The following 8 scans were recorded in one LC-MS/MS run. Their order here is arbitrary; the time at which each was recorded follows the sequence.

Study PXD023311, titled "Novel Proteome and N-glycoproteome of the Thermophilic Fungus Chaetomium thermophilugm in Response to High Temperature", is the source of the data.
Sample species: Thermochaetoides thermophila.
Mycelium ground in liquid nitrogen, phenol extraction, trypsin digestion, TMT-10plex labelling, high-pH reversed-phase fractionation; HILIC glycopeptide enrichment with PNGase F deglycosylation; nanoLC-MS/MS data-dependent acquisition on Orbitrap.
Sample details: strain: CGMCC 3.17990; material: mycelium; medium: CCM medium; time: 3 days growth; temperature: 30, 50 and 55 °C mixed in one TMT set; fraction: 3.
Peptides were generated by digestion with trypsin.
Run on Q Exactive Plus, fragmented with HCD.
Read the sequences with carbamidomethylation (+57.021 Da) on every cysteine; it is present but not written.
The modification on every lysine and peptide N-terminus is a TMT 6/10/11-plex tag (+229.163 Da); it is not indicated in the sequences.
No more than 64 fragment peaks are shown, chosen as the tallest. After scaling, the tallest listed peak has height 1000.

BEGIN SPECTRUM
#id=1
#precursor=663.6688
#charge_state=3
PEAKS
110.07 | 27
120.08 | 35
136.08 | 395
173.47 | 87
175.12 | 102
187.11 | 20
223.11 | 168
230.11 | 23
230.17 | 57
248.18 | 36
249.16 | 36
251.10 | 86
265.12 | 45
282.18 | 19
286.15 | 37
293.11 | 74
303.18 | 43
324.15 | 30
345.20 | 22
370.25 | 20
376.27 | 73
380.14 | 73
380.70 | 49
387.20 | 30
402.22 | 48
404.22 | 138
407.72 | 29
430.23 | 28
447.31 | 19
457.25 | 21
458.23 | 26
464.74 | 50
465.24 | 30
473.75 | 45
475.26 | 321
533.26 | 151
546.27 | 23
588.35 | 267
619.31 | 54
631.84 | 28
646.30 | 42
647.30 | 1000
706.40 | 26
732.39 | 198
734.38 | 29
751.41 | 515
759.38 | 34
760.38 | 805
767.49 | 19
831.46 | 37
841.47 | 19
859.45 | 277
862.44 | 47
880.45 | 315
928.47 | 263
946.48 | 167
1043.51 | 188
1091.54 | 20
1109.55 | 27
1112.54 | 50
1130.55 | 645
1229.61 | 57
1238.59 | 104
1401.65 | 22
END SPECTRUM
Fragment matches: y1 +R 175.12, y2 +Q 303.18, y3 +T 404.22, y4 +A 475.26, y5 +I 588.35, y6 +Y 751.41, y7 +E 880.45, y8 +Y 1043.51, y9 +S 1130.55, y10 +V 1229.61, b1 +D 345.20, b2 +G 402.22, b3 +M 533.26, b4 +N 647.30, b5 +L 760.38, b6 +V 859.45, b7 +S 946.48, b8 +Y 1109.55, b9 +E 1238.59, b10 +Y 1401.65, y2-NH3 286.15, y3-NH3 387.20, y4-H2O 457.25, y4-NH3 458.23, y6-NH3 734.38, y7-H2O 862.44, y9-H2O 1112.54, b7-H2O 928.47, b8-H2O 1091.54, a4 619.31, a5 732.39, a6 831.46, int VS 187.11, int SY-CO 223.11, int TQ 230.11, int SY 251.10, int YE-CO 265.12, int YE 293.11, int SYE 380.14, imm Y 136.08, tag ion 230.17
Call: DGMNLVSYEYIATQR - 99%
Recorded at 28.1 min

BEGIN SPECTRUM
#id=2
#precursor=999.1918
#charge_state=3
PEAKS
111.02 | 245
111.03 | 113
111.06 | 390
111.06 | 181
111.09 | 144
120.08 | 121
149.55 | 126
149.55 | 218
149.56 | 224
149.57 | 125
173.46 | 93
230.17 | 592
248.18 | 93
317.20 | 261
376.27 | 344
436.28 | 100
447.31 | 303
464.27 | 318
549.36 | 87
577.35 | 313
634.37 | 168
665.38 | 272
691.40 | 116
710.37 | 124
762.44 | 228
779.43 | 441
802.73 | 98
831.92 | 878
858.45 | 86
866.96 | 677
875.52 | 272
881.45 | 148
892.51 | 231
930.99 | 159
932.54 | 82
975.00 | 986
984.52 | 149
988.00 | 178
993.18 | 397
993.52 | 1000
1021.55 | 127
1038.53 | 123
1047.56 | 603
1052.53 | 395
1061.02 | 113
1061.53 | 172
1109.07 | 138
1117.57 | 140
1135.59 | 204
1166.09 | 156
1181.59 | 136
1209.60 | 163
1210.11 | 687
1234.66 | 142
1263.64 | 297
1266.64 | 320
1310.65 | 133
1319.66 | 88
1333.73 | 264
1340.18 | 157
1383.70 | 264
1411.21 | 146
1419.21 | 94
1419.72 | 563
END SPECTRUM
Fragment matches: y1 +K 376.27, y2 +A 447.31, y4 +SM 665.38, y5 +N 779.43, y6 +I 892.51, y7 +E 1021.55, y8 +N 1135.59, y9 +V 1234.66, y10 +V 1333.73, y13++ +RQD 866.96, y15++ +TD 975.00, y17++ +GD 1061.02, y18++ +L 1117.57, y20++ +GA 1181.59, y21++ +G 1210.11, y22++ +L 1266.64, y23++ +F 1340.18, b1 +S 317.20, b2 +F 464.27, b3 +L 577.35, b4 +G 634.37, b5 +G 691.40, b6 +A 762.44, b7 +L 875.52, b8 +G 932.54, b9 +D 1047.56, b11 +TD 1263.64, b12++ +R 710.37, b14++ +QD 831.92, b15++ +V 881.45, b16++ +V 930.99, b17++ +N 988.00, b18++ +E 1052.53, b19++ +I 1109.07, b20++ +N 1166.09, b21++ +S 1209.60, b23++ +MA 1310.65, y13-NH3++ 858.45, a2 436.28, a3 549.36, prec-H2O+++ 993.18, prec-NH3+++ 993.52, imm F 120.08, tag ion 230.17, y17++ M+1 1061.53
Call: SFLGGALGDTDRQDVVNEINSMAK - 99%
Recorded at 31.4 min

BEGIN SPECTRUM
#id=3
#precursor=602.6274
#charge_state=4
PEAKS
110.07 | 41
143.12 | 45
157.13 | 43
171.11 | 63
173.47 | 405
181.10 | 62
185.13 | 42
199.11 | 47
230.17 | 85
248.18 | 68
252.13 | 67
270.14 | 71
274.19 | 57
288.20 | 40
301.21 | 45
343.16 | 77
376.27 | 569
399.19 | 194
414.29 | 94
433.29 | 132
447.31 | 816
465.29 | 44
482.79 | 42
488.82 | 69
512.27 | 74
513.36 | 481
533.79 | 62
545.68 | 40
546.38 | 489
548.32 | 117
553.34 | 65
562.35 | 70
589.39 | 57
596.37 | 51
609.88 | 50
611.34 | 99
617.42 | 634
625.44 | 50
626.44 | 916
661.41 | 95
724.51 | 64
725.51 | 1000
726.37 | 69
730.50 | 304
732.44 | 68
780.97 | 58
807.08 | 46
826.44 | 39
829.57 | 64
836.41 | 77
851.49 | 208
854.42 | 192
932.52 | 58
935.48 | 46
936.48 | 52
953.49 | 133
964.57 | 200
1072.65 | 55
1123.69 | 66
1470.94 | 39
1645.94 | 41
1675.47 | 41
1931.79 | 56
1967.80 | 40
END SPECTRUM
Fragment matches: y1 +K 376.27, y2 +A 447.31, y3 +V 546.38, y4 +A 617.42, y5 +L 730.50, y6 +V 829.57, y8 +DQ 1072.65, b1 +A 301.21, b2 +I 414.29, b3 +V 513.36, b4 +L 626.44, b5 +V 725.51, b9 1123.69, int AV-CO 143.12, int LA-CO 157.13, int AV 171.11, int PT-H2O 181.10, int LA 185.13, int PT 199.11, int PTA-H2O 252.13, int PTA 270.14, int VDQ 343.16, int PTAE 399.19, int PTAEL 512.27, int PTAELV 611.34, tag ion 230.17
Call: AIVLVPTAELVDQVLAVAK - 99%
Recorded at 38.1 min

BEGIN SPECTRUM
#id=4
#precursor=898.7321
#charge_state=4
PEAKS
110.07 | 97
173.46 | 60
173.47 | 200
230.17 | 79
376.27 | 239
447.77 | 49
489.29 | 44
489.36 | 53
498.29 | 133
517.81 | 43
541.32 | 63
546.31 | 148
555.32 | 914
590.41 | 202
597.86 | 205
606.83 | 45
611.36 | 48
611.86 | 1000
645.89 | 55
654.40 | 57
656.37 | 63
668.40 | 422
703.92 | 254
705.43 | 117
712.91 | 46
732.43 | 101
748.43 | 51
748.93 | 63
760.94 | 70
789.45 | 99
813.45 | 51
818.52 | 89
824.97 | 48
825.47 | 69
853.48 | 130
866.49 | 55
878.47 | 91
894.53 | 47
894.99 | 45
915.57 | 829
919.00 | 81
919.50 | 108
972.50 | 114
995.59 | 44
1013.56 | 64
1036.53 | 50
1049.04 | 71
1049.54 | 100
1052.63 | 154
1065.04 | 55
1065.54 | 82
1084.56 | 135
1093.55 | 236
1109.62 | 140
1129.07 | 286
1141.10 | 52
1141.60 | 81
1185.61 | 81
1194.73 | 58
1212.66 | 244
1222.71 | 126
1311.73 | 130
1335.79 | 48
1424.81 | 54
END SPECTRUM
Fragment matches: y1 +K 376.27, y2 +I 489.36, y3 +T 590.41, y4 +D 705.43, y5 +L 818.52, y6 +P 915.57, y7 +H 1052.63, y8 +C 1212.66, y8++ 606.83, y9 +V 1311.73, y9++ 656.37, y10 +L 1424.81, y10++ 712.91, y11++ +A 748.43, y13++ +ME 878.47, y15++ +GM 972.50, y17++ +GA 1036.53, y18++ +G 1065.04, y19++ +G 1093.55, y20++ +A 1129.07, y21++ +I 1185.61, b7 894.53, b7++ 447.77, b8 +T 995.59, b8++ 498.29, b9 +N 1109.62, b9++ 555.32, b10 +L 1222.71, b10++ 611.86, b11 +I 1335.79, b11++ 668.40, b12++ +A 703.92, b13++ +G 732.43, b14++ +G 760.94, b15++ +G 789.45, b16++ +A 824.97, b17++ +G 853.48, b18++ +M 919.00, b20++ +ME 1049.04, b21++ +A 1084.56, b22++ +L 1141.10, y7-H2O++ 517.81, b8-H2O++ 489.29, b9-H2O++ 546.31, imm H 110.07, tag ion 230.17, y11++ M+1 748.93, b16++ M+1 825.47, b18++ M+1 919.50, b20++ M+1 1049.54, y18++ M+1 1065.54, b22++ M+1 1141.60
Call: RAPPTAATNLIAGGGAGMMEALVCHPLDTIK - 99%
Recorded at 32.3 min

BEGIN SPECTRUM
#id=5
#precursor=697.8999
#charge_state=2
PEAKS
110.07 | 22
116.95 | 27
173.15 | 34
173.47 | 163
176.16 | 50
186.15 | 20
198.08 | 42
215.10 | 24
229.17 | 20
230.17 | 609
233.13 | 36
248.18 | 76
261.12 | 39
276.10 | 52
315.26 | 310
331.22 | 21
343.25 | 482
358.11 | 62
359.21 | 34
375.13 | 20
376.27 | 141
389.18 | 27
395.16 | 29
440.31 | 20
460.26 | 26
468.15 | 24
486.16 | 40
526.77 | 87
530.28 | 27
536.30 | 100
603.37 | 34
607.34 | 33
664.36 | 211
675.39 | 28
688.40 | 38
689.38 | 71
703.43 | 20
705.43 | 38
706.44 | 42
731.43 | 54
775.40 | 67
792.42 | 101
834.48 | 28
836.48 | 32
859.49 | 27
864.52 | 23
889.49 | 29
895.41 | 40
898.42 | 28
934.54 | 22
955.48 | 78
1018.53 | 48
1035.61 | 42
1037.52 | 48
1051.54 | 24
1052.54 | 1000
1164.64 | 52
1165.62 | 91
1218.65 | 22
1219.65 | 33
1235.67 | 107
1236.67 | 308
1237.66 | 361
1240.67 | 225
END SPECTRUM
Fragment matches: y1 +K 376.27, y2 +C 536.30, y3 +A 607.34, y4 +G 664.36, y5 +Q 792.42, y6 +Y 955.48, y7 +P 1052.54, y7++ 526.77, b1 +L 343.25, b2 +P 440.31, b3 +Y 603.37, b4 +Q 731.43, b6 +GA 859.49, y5-NH3 775.40, a1 315.26, a4 703.43, prec-NH3++ 689.38, int PY-CO 233.13, int PY 261.12, int PYQ 389.18, tag ion 230.17
Call: LPYQGACK - 90%
Recorded at 17.2 min

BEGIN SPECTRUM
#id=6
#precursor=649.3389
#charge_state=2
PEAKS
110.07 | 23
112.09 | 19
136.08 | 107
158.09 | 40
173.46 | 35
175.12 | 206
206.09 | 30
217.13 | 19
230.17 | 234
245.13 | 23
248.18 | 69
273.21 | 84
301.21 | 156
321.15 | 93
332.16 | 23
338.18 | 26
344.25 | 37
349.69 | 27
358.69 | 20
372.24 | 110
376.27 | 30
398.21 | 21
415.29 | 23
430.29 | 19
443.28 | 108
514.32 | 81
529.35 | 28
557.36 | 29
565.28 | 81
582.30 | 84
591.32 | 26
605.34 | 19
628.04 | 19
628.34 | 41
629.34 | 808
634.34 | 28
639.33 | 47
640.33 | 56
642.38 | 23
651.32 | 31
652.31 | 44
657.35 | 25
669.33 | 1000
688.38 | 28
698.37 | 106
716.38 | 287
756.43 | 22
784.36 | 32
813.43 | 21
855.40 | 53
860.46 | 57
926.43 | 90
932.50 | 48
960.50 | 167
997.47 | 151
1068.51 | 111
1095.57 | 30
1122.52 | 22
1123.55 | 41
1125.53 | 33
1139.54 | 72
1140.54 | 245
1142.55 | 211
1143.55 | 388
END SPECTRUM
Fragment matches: y1 +R 175.12, y2 +Y 338.18, y4 +PF 582.30, y5 +S 669.33, y6 +D 784.36, y7 +A 855.40, y8 +A 926.43, y9 +A 997.47, b1 +A 301.21, b2 +A 372.24, b3 +A 443.28, b4 +A 514.32, b5 +D 629.34, b6 +S 716.38, b7 +P 813.43, b8 +F 960.50, y1-NH3 158.09, y2-NH3 321.15, y4-NH3 565.28, y5-H2O 651.32, y5-NH3 652.31, b6-H2O 698.37, a1 273.21, a2 344.25, a3 415.29, a6 688.38, a8 932.50, prec-H2O++ 640.33, int PF-CO 217.13, int PF 245.13, int SPF 332.16, imm R-NH3 112.09, imm Y 136.08, tag ion 230.17
Call: AAAADSPFYR - 99%
Recorded at 16.8 min

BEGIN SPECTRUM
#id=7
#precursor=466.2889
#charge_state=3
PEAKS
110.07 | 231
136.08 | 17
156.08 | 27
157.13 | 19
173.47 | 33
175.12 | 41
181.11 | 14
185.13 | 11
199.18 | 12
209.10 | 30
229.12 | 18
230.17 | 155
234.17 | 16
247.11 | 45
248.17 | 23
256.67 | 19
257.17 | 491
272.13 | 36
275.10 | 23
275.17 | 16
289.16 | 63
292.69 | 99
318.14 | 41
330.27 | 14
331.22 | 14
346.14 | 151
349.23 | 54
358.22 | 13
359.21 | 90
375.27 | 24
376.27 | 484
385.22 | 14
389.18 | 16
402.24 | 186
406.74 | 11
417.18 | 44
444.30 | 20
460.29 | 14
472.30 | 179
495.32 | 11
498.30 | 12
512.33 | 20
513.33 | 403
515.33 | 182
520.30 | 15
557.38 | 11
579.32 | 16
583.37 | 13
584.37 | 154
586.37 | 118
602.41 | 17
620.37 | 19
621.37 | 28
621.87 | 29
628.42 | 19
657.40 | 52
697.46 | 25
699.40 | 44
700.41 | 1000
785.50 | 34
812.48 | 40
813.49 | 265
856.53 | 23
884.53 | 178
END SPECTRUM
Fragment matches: y1 +K 376.27, y2 +H 513.33, y2++ 257.17, y3 +A 584.37, y3++ 292.69, y4 +L 697.46, y4++ 349.23, y5 +D 812.48, y5++ 406.74, b1 +E 359.21, b2 +L 472.30, b4 +LD 700.41, b5 +L 813.49, b6 +A 884.53, y2-H2O 495.32, a1 331.22, a2 444.30, a3 557.38, a5 785.50, a6 856.53, prec-H2O+++ 460.29, int LA-CO 157.13, int AH-CO 181.11, int LA 185.13, int AH 209.10, int LD 229.12, imm H 110.07, tag ion 230.17
Call: ELLDLAHK - 99%
Recorded at 22.6 min

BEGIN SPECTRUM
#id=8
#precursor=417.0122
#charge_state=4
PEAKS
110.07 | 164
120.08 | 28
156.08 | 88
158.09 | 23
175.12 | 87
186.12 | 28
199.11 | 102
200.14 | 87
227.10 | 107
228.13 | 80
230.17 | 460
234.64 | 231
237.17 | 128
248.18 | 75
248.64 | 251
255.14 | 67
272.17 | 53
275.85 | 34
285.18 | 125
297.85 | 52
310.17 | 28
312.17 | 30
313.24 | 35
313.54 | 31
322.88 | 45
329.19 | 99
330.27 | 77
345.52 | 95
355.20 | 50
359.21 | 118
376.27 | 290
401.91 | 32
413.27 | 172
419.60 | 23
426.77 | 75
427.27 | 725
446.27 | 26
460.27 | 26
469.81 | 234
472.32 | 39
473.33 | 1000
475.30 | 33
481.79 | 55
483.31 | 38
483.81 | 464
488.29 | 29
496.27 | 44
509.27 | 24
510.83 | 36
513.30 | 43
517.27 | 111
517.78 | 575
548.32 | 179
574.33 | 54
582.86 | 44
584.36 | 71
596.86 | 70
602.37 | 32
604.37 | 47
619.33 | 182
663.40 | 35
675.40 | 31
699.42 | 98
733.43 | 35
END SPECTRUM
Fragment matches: y1 +K 376.27, y2 +P 473.33, y2++ 237.17, y3 +E 602.37, y4 +P 699.42, b1 +E 359.21, b2 +H 496.27, b2++ 248.64, b3++ +K 427.27, b3+++ 285.18, b4++ +L 483.81, b4+++ 322.88, b6++ +PE 596.86, y3-H2O 584.36, b4-NH3++ 475.30, int PE-CO 199.11, int PE 227.10, imm H 110.07, tag ion 230.17
Call: EHKLPEPK - 99%
Recorded at 10.5 min